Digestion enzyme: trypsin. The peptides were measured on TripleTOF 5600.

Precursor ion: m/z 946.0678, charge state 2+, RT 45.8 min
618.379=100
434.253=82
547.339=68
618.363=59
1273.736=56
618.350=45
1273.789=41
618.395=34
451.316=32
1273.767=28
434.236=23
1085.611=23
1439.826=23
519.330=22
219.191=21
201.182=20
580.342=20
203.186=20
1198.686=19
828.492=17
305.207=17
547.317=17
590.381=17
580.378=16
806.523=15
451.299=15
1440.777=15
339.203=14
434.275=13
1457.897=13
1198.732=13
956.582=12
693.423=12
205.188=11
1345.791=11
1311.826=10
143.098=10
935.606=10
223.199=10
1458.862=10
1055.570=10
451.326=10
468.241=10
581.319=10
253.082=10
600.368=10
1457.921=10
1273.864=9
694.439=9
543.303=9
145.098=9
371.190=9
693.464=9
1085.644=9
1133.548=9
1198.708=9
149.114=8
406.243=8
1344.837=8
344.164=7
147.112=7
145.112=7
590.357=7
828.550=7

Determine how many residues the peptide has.
Peptide length = 11 residues.

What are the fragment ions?
y1 (451.316), y4 (806.523), y8 (1273.767), y10 (1457.897), b1 (434.253), b2 (547.339), b3 (618.379), b6 (956.582), b7 (1085.611), b8 (1198.708), y7-NH3++ (580.342), b3-H2O (600.368), a3 (590.381), int(PLQ) (339.203), int(LQE) (371.190)

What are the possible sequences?
(itraq8)-ELAPLQELIEK(itraq8) - 99%

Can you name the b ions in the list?
b1, b2, b3, b6, b7 and b8.

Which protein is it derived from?
MOB kinase activator 1B (MOB1B, A0ABI7X7R4), residues 214 to 224.